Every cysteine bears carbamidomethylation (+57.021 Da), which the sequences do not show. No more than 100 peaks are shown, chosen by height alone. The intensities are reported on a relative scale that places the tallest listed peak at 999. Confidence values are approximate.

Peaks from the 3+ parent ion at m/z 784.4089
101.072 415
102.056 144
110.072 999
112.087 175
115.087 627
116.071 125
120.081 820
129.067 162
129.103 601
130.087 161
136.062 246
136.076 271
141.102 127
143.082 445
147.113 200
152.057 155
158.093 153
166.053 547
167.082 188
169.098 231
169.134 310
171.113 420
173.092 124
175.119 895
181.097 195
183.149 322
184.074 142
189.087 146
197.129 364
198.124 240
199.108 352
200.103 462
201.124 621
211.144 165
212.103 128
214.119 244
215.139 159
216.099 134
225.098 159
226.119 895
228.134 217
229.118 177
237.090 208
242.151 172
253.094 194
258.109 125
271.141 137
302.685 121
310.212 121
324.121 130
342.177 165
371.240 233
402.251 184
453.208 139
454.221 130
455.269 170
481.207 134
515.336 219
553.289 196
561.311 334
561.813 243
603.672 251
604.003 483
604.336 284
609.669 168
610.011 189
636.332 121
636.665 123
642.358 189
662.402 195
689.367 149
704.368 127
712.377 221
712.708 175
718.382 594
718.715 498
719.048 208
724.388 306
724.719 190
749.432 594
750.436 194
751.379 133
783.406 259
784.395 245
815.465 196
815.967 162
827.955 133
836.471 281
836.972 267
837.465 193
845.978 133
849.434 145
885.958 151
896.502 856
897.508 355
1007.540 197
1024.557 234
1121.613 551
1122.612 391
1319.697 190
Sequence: AAAQLSSQSSTPTPQFSFIQVR
Match probability: 90%
Elemental formula: C103H163N29O34
Monoisotopic mass: 2350.1917 Da
Intensity explained: 33%
Backbone bonds with an ion: 13 of 21
Species: Neurospora crassa
Residues the ladder does not order: S6-T11, P12-T13, Q20-V21
Peak labels:
101.072	immonium Q
112.087	immonium R-NH3
115.087	a2
120.081	immonium F
143.082	b2
158.093	y1-NH3
175.119	y1
214.119	b3
271.141	int AAQ
342.177	b4
402.251	y3
455.269	b5
515.336	y4
561.311	y9++
561.813	y9++ 13C
662.402	y5
749.432	y6
750.436	y6 13C
896.502	y7
897.508	y7 13C
1007.540	y8-NH3
1024.557	y8
1121.613	y9
1122.612	y9 13C
1319.697	y11

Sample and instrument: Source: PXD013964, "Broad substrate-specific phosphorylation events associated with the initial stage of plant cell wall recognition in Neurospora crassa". The sample is from Neurospora crassa. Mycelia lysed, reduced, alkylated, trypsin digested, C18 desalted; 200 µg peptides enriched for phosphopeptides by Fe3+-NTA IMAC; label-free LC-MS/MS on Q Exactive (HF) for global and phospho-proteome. The proteins had been digested by trypsin.